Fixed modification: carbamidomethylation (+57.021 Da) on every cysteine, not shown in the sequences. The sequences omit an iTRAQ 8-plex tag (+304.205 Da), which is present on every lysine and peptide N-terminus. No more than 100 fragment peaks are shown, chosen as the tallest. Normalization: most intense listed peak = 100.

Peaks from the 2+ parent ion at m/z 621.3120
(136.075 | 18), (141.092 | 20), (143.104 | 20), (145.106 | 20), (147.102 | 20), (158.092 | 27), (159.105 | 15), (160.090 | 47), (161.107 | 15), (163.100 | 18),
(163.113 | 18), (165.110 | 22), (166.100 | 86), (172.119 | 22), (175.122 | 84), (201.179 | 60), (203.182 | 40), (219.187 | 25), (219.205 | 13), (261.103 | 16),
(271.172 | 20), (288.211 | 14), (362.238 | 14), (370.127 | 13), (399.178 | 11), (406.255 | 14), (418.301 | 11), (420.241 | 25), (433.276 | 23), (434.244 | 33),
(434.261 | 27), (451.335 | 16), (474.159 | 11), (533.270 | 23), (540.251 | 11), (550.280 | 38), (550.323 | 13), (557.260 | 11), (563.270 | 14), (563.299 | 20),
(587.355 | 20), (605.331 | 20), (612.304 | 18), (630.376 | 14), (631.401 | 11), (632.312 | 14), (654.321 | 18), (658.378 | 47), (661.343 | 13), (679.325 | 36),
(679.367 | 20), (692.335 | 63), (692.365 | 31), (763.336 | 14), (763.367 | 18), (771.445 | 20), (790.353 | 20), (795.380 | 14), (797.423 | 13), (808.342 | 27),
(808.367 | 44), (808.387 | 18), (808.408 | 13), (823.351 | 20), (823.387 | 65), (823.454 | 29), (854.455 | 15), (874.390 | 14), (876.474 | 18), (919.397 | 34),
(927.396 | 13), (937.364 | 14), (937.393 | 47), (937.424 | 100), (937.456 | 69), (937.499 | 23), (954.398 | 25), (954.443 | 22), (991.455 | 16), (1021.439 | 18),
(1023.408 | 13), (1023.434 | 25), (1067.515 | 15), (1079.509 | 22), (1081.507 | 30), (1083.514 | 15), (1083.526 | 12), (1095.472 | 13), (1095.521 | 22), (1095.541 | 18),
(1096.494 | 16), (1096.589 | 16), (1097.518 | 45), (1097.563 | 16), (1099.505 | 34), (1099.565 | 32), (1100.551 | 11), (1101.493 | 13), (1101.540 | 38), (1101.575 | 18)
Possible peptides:
#1 EEEMMIR - firm
Mods: only the fixed ones | Chemical formula: C44[13C]7H88N13[15N]O17S2 | Monoisotopic mass: 1240.6098 Da | Error: -0.3 ppm | Matched intensity: 20% | Cleavages seen: 5 of 6 | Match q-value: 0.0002 | From protein: RRM domain-containing protein (SFPQ, A0ABI7ZG06) | Residues: 569-575 | Taxon: Felis catus | Observed mass: 1240.609 Da | Stretches of unproven order: M5-I6
Peak identities:
175.122 y1 +R
550.280 y4 +MMI
679.325 y5 +E
808.367 y6 +E
434.261 b1 +E
563.299 b2 +E
692.335 b3 +E
823.387 b4 +M
1067.515 b6 +MI
158.092 y1-NH3
271.172 y2-NH3
790.353 y6-H2O
406.255 a1
612.304 prec-H2O^2+

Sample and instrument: The sample material stems from Felis catus. Recorded for this sample: time: 7 days post-infection. Proteins were cut into peptides with trypsin. Measured on TripleTOF 5600.